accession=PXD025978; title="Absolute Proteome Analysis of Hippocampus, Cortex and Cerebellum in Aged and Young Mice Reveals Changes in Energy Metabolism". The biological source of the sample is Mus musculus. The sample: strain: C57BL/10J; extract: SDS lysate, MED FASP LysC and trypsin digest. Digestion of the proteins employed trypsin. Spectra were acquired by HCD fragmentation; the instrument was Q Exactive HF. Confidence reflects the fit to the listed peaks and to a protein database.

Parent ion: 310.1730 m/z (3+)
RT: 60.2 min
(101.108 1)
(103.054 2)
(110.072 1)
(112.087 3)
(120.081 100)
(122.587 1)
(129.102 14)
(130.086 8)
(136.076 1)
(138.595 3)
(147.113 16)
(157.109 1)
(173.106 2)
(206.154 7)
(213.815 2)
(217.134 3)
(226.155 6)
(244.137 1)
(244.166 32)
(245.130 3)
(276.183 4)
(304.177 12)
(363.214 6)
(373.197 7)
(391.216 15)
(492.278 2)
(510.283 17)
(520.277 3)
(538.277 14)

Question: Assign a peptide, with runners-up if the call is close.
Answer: RFSFFPK [firm]

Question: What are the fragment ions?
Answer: y1 at 147.113, y2 at 244.166, y2^2 at 122.587, b2 at 304.177, b4 at 538.277, y1-18 at 129.102, y1-17 at 130.086, y2-18 at 226.155, b3-18 at 373.197, a2 at 276.183, a3 at 363.214, a4 at 510.283, internal FP-28 at 217.134, internal FP at 245.130, immonium K at 101.108, immonium R-17 at 112.087, immonium F at 120.081